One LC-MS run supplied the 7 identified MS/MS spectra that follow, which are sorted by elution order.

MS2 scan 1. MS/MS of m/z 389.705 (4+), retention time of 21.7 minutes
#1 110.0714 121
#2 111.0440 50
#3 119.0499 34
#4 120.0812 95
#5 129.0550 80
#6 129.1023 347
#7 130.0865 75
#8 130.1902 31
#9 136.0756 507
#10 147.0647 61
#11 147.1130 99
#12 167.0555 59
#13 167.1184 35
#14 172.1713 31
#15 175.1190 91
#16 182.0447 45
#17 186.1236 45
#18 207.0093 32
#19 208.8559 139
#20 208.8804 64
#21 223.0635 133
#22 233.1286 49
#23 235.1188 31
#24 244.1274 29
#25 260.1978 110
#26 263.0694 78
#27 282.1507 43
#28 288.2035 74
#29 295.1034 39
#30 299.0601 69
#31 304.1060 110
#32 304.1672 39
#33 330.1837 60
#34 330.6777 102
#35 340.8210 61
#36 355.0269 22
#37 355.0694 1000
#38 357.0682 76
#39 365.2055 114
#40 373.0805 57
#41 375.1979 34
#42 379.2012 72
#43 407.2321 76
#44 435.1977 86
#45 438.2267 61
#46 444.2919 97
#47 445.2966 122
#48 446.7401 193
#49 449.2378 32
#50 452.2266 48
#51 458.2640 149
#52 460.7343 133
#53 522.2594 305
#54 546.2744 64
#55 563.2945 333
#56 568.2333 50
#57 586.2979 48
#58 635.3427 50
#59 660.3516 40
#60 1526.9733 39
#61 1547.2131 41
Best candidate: KPAEHPPYIDM(+15.99)IK with an M+1 precursor (confidence 0.99)
PTMs: oxidation on M11
Share of listed intensity explained: 43%
Neutral mass: 1554.791 Da (M+1 peak)
Residues whose order the peaks leave open: K1-H5
Fragment assignments:
mz,ion
136.0756,imm(Y)
129.1023,y1-H2O
563.2945,b5
522.2594,y4
458.2640,y4-CH4SO
460.7343,b8²⁺
110.0714,imm(H)
260.1978,y2
330.6777,b6²⁺
147.1130,y1
435.1977,internal-PAEH
407.2321,y3
130.0865,y1-NH3
379.2012,b7²⁺
546.2744,b5-NH3
635.3427,y5
452.2266,b8-NH3²⁺
282.1507,b5²⁺
660.3516,b6

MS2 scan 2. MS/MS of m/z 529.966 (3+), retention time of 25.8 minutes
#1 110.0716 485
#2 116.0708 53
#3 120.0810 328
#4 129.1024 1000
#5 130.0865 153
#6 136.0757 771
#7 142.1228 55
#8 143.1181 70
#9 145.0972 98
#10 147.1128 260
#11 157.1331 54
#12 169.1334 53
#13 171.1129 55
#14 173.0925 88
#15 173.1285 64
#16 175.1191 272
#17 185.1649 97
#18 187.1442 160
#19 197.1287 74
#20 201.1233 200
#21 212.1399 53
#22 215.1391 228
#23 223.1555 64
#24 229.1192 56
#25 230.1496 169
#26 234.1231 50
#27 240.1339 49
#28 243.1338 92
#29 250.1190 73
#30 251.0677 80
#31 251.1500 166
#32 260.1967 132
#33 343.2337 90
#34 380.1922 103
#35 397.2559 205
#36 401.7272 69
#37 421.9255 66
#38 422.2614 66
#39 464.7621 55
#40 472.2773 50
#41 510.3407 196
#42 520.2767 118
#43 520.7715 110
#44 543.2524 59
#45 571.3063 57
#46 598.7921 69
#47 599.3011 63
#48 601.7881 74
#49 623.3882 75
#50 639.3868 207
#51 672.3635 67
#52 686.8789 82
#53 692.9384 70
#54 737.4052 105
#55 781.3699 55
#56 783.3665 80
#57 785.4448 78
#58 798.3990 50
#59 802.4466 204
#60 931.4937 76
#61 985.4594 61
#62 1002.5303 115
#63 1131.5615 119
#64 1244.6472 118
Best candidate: ITKIEAEYEIHIK with an M+1 precursor (confidence 0.99)
PTMs: none
Share of listed intensity explained: 65%
Neutral mass: 1586.876 Da (M+1 peak)
Residues whose order the peaks leave open: none
Fragment assignments:
mz,ion
129.1024,y1-H2O
136.0757,imm(Y)
110.0716,imm(H)
147.1128,y1
215.1391,b2
639.3868,y5
397.2559,y3
802.4466,y6
510.3407,y4
230.1496,internal-TK
251.1500,internal-IH
187.1442,a2
130.0865,y1-NH3
260.1967,y2
1131.5615,y9
1244.6472,y10
1002.5303,y8
737.4052,y12²⁺
380.1922,internal-EIH
243.1338,internal-IE
343.2337,b3
686.8789,y11²⁺
785.4448,b7
931.4937,y7
197.1287,b2-H2O
401.7272,y6²⁺
223.1555,internal-IH-CO
212.1399,internal-TK-H2O
472.2773,internal-TKIE

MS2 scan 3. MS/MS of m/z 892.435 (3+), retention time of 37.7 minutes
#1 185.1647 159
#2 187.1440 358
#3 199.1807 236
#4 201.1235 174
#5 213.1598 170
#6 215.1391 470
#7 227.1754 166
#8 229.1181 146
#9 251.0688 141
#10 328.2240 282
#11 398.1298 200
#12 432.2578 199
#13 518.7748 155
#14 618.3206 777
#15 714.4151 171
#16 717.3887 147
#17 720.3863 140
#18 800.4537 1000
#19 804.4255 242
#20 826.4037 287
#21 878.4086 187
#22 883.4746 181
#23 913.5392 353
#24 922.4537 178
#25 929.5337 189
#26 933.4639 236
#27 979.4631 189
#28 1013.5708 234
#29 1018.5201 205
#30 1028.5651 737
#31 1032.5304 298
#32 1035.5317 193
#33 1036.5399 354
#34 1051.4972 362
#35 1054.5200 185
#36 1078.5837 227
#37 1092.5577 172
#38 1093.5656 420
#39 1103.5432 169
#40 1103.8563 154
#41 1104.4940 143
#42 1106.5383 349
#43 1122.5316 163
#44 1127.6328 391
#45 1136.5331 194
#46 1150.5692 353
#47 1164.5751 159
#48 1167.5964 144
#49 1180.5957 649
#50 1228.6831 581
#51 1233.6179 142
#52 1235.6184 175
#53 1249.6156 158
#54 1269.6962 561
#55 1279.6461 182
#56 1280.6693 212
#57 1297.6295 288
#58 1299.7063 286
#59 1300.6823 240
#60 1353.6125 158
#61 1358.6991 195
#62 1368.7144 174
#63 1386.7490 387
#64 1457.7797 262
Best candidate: SLKIDYDSIEAC(+57.02)VSGPLGNELEHK with an M+1 precursor (confidence 0.90)
PTMs: carbamidomethylation on C12
Share of listed intensity explained: 24%
Neutral mass: 2674.283 Da (M+1 peak)
Residues whose order the peaks leave open: S1-L2, K3-Y6, D7-S8, P16-L17, G18-K24
Fragment assignments:
mz,ion
618.3206,b11²⁺
1180.5957,y11
1093.5656,y10
1036.5399,y9
826.4037,y7
1018.5201,b9-NH3
1035.5317,b9
1279.6461,y12
922.4537,b8
1235.6184,b11
201.1235,b2
1122.5316,b21-H2O²⁺
1164.5751,b10
518.7748,y9²⁺
720.3863,b6

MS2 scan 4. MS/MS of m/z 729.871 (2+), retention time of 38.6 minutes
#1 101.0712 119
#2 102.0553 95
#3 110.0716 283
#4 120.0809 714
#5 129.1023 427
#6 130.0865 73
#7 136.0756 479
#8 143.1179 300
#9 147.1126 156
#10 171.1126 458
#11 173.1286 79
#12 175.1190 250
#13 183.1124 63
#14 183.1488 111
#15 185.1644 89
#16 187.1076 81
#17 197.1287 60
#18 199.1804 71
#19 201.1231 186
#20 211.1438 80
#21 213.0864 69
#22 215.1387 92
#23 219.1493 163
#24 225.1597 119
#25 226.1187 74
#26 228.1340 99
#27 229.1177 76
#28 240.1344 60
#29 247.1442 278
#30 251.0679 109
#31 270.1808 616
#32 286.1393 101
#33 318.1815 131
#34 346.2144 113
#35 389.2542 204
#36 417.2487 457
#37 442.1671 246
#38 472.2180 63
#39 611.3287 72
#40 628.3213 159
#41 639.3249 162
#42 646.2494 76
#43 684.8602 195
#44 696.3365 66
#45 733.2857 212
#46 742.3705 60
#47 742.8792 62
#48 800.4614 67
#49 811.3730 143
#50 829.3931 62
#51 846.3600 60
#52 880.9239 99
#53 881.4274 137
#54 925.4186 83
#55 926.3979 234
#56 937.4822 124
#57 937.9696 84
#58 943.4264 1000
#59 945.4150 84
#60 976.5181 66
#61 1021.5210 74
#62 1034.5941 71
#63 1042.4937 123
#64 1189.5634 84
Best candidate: AVVFVPISGFHGDN (confidence 0.99)
PTMs: none
Share of listed intensity explained: 58%
Neutral mass: 1457.727 Da
Residues whose order the peaks leave open: A1-V2, P6-I7, S8-F10, H11-N14
Fragment assignments:
mz,ion
943.4264,y9
120.0809,imm(F)
270.1808,b3
171.1126,b2
417.2487,b4
143.1179,a2
110.0716,imm(H)
247.1442,internal-VF
442.1671,y4
926.3979,y9-NH3
733.2857,y7
389.2542,a4
201.1231,internal-IS
219.1493,internal-VF-CO
639.3249,internal-PISGFH
1042.4937,y10
346.2144,internal-VVF
183.1488,internal-PI-CO
1189.5634,y11
925.4186,y9-H2O
211.1438,internal-PI
173.1286,internal-IS-CO
183.1124,internal-IS-H2O
472.2180,y9²⁺
197.1287,internal-VP

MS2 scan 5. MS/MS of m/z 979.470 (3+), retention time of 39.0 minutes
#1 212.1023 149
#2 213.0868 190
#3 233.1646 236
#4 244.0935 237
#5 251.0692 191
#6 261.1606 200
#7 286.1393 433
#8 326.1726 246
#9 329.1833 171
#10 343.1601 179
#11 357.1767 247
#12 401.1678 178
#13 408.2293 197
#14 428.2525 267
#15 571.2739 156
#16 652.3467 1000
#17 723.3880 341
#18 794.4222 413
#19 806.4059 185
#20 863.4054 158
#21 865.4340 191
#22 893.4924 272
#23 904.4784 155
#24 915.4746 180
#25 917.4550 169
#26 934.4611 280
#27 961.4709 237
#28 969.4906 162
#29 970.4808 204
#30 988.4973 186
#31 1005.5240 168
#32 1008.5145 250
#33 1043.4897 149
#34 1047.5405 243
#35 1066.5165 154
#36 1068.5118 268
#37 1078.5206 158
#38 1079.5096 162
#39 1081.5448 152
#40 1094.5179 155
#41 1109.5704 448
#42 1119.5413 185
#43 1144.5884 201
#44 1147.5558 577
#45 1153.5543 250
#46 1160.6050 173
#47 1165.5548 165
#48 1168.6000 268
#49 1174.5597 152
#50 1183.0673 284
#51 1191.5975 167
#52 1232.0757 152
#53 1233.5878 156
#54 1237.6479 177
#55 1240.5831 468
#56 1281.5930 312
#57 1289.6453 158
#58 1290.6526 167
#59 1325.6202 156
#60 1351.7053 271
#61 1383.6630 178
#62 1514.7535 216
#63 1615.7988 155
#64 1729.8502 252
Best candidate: VADGLDAGTC(+57.02)FVNTYNKTDVAAPFGGFK with an M+1 precursor (confidence 0.99)
PTMs: carbamidomethylation on C10
Share of listed intensity explained: 53%
Neutral mass: 2935.388 Da (M+1 peak)
Residues whose order the peaks leave open: V1-D3, G8-T9, F11-V12, P23-F24, G25-K28
Fragment assignments:
mz,ion
652.3467,y6
1147.5558,y21²⁺
1240.5831,y23²⁺
1109.5704,y11
286.1393,b3
794.4222,y8
723.3880,y7
1183.0673,y22²⁺
893.4924,y9
1351.7053,y13
1068.5118,y19²⁺
1729.8502,y16
1008.5145,y10
357.1767,internal-ADGL
244.0935,internal-ADG
1514.7535,y14
408.2293,y4
865.4340,y16²⁺
988.4973,y18²⁺
343.1601,b4
401.1678,internal-DGLD
1237.6479,y12
1325.6202,y25²⁺
571.2739,b6
1615.7988,y15
1174.5597,y22-NH3²⁺
1232.0757,y23-NH3²⁺

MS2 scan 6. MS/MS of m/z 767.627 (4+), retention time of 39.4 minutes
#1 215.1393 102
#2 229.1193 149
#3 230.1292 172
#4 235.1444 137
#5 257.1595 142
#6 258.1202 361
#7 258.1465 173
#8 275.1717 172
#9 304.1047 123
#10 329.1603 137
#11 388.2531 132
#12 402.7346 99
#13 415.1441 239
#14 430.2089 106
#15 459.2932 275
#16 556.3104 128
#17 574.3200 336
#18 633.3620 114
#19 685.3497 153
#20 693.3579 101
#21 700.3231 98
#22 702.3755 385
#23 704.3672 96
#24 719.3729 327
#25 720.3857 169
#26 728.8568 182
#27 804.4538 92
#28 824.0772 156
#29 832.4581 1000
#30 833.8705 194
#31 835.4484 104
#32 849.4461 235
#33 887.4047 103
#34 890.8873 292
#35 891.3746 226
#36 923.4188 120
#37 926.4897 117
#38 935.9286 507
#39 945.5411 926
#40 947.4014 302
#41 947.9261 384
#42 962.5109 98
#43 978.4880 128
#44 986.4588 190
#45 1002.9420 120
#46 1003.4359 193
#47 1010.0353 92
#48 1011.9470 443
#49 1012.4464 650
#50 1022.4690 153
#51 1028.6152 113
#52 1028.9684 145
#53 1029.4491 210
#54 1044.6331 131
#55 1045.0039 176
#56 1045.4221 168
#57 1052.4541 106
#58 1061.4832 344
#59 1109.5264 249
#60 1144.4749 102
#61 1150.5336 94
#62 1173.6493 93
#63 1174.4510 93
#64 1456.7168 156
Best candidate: AAGLKDYLLVELDERDDGDEFQDALQK with an M+1 precursor (confidence 0.90)
PTMs: none
Share of listed intensity explained: 54%
Neutral mass: 3066.479 Da (M+1 peak)
Residues whose order the peaks leave open: A1-D6, D13-D17, G18-D19, Q26-K27
Fragment assignments:
mz,ion
832.4581,b8
945.5411,b9
1012.4464,y17²⁺+i
1011.9470,y17²⁺
702.3755,y6
1061.4832,y18²⁺
574.3200,y5
719.3729,b7
890.8873,y15²⁺
459.2932,y4
1109.5264,b20²⁺
849.4461,y7
1003.4359,y17-NH3²⁺
1045.0039,b19²⁺
258.1465,y2-NH3
275.1717,y2
685.3497,y6-NH3
229.1193,internal-VE
257.1595,y2-H2O
388.2531,y3
978.4880,y8
556.3104,b6
1002.9420,y17-H2O²⁺
835.4484,b15-NH3²⁺
1150.5336,y10
1173.6493,b11

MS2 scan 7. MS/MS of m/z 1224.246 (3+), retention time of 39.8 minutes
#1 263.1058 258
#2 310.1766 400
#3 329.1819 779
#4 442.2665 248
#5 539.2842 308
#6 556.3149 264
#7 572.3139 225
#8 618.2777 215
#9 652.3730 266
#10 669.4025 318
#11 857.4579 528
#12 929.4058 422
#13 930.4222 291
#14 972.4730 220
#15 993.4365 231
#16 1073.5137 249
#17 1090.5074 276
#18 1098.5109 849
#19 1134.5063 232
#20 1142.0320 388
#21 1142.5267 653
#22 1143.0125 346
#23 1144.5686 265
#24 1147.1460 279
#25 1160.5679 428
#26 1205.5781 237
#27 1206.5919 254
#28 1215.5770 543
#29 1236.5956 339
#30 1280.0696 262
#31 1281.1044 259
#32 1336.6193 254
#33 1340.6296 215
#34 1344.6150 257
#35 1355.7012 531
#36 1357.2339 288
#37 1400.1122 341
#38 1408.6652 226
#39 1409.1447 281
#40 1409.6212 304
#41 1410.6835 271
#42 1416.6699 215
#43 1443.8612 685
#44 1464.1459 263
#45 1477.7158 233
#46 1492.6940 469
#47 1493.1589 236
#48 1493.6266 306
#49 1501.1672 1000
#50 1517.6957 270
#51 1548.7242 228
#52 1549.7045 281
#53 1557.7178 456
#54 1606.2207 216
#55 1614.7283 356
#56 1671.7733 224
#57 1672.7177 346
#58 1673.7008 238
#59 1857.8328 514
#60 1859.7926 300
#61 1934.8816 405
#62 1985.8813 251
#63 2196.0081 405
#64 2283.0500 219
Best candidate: TLNLNLGQQEEFSPLQGQC(+57.02)FEYTDREYVYK with an M+1 precursor (confidence 0.99)
PTMs: carbamidomethylation on C19
Share of listed intensity explained: 59%
Neutral mass: 3669.716 Da (M+1 peak)
Residues whose order the peaks leave open: T1-N3, G7-Q9, P14-L15, G17-Q18, C19-E21, R25-E26, Y27-V28, Y29-K30
Fragment assignments:
mz,ion
1501.1672,y24²⁺
1098.5109,y17²⁺
329.1819,b3
1142.5267,y18²⁺+i
1215.5770,y19²⁺
857.4579,y6
1857.8328,y14
1557.7178,y25²⁺
929.4058,y14²⁺
2196.0081,y17
310.1766,y2
1142.0320,y18²⁺
1614.7283,y26²⁺
1672.7177,y12
1400.1122,y22-NH3²⁺
1236.5956,y9
669.4025,b6
539.2842,b5-NH3
1549.7045,b26²⁺
652.3730,b6-NH3
556.3149,b5
1464.1459,y23-NH3²⁺
1280.0696,y20²⁺
1344.6150,y21²⁺
1985.8813,y15
1073.5137,y8
442.2665,b4
993.4365,y15²⁺
1548.7242,y25-H2O²⁺
572.3139,y4
1671.7733,b28-H2O²⁺
972.4730,y7
2283.0500,y18
1606.2207,y26-NH3²⁺

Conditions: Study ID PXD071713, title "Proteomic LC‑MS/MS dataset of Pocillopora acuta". Sample: Pocillopora acuta. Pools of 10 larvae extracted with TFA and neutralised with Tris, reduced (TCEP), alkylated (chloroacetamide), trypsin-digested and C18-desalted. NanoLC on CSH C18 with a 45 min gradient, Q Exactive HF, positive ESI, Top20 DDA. Experimental condition: material: whole larvae (pool of 10); time: planula larva. Proteins were digested with trypsin. The instrument was Q Exactive HF, and the fragmentation method was HCD.